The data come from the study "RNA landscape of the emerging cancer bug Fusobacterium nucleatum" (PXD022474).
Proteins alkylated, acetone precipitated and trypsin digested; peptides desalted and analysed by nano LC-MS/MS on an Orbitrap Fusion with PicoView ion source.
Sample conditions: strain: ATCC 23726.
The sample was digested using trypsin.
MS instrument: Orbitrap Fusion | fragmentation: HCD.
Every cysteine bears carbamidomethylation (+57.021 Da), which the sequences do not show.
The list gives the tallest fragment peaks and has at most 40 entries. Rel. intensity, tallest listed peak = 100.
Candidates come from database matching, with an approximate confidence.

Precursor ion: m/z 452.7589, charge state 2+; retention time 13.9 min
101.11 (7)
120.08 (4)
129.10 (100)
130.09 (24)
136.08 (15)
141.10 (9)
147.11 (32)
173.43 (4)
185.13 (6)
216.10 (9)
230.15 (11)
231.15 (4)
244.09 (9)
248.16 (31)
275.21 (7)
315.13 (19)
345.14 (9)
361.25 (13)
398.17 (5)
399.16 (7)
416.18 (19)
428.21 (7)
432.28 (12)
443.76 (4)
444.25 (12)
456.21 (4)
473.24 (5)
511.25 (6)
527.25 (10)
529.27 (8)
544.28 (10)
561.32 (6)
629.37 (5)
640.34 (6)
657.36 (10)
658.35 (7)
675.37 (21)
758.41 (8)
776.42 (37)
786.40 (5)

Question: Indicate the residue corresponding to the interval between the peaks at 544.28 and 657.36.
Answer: gap=113.08; residue=leucine or isoleucine (L/I); residue mass=113.08

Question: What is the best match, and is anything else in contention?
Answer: {"KTNEALTK": "99%"}

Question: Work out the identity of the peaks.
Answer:
y1-H2O: 129.10
y7: 776.42
y1: 147.11
y2: 248.16
y1-NH3: 130.09
y6: 675.37
int(TNEA): 416.18
int(NEA): 315.13
y3: 361.25
y4: 432.28
precursor-NH3^2: 444.25
b2: 230.15
b5: 544.28
b5-NH3: 527.25
b6: 657.36
int(TNE): 345.14
int(TN): 216.10
int(NE): 244.09
b7: 758.41
int(NEAL): 428.21
a1: 101.11
y6-NH3: 658.35
b6-NH3: 640.34
int(AL): 185.13
y5: 561.32
a6: 629.37
b4: 473.24
b4-NH3: 456.21
precursor-H2O^2: 443.76

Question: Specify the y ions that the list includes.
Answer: y1, y2, y3, y4, y5, y6 and y7.

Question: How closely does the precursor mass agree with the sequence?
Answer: Theoretical m/z 452.7585; mass error +0.8 ppm.

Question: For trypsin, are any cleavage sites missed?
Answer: Missed cleavages: 1; C-terminal to K1.